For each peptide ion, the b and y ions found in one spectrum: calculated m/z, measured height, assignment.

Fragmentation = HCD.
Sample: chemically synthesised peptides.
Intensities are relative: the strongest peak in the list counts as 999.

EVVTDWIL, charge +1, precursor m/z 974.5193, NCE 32
229.118	999 (b2)
245.186	140 (y2)
328.187	480 (b3)
429.234	240 (b4)
544.261	659 (b5)
730.341	649 (b6)
843.425	220 (b7)

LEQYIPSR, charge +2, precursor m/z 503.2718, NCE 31
175.119	100 (y1)
243.134	290 (b2)
262.151	40 (y2)
359.204	999 (y3)
371.193	190 (b3)
472.288	320 (y4)
534.256	50 (b4)
635.351	689 (y5)
763.410	879 (y6)
892.452	180 (y7)

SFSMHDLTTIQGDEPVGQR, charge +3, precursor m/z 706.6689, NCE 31
175.119	140 (y1)
235.108	70 (b2)
278.664	240 (y5++)
303.178	20 (y2)
322.140	10 (b3)
360.199	290 (y3)
459.267	100 (y4)
460.203	20 (b8++)
510.726	20 (b9++)
556.320	979 (y5)
590.239	50 (b5)
631.298	10 (b11++)
659.808	10 (b12++)
685.363	460 (y6)
705.266	150 (b6)
717.322	10 (b13++)
800.390	240 (y7)
818.350	230 (b7)
857.411	999 (y8)
919.398	140 (b8)
985.470	649 (y9)
1020.445	250 (b9)
1098.554	50 (y10)
1133.530	90 (b10)
1199.601	10 (y11)
1261.588	20 (b11)

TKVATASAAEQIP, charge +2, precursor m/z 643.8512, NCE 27
116.071	999 (y1)
229.155	200 (y2)
230.150	100 (b2)
329.218	30 (b3)
365.708	10 (b8++)
400.255	80 (b4)
401.227	20 (b9++)
465.748	170 (b10++)
501.303	50 (b5)
529.777	539 (b11++)
586.320	220 (b12++)
659.372	40 (b7)
730.409	80 (b8)
801.446	130 (b9)
930.489	180 (b10)
1058.548	909 (b11)
1171.632	589 (b12)

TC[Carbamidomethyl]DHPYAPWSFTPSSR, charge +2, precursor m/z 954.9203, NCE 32
175.119	30 (y1)
262.086	20 (b2)
377.113	90 (b3)
446.236	120 (y4)
514.171	370 (b4)
547.283	50 (y5)
611.224	20 (b5)
694.352	20 (y6)
698.338	20 (y12++)
766.868	70 (y13++)
774.288	100 (b6)
781.384	70 (y7)
845.325	240 (b7)
967.463	20 (y8)
1064.516	689 (y9)
1135.553	220 (y10)
1298.616	150 (y11)
1395.669	999 (y12)

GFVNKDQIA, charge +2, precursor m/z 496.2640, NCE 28
203.139	150 (y2)
205.097	450 (b2)
304.166	80 (b3)
394.219	50 (y7++)
395.198	40 (b7++)
418.208	40 (b4)
546.303	30 (b5)
574.320	120 (y5)
661.330	100 (b6)
688.362	470 (y6)
787.431	420 (y7)
789.389	999 (b7)
902.473	70 (b8)

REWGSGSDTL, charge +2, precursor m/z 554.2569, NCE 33
132.102	200 (y1)
233.150	190 (y2)
286.151	90 (b2)
472.230	90 (b3)
488.710	80 (b9++)
529.252	100 (b4)
616.284	140 (b5)
673.305	170 (b6)
760.337	210 (b7)
875.364	999 (b8)
976.412	240 (b9)